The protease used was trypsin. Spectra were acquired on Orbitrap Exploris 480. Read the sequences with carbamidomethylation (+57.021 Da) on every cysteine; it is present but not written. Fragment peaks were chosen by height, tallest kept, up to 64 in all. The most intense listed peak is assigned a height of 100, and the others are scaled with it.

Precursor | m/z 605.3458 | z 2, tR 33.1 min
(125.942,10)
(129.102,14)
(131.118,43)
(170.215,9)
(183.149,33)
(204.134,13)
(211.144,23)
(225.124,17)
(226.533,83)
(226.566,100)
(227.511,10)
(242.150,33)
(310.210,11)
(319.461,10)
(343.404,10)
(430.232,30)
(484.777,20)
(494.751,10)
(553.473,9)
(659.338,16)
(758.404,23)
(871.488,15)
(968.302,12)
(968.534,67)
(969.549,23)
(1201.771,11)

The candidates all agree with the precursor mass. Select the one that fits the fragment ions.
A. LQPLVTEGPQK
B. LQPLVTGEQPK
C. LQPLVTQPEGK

(C)
Matched b and y ion counts: 6 for A, 6 for B and 8 for C.

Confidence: 99%
Peak annotations: y1-H2O at 129.10; y2 at 204.13; b2-NH3 at 225.12; b2 at 242.15; y4 at 430.23; y9²⁺ at 484.78; y6 at 659.34; y7 at 758.40; y8 at 871.49; y9 at 968.53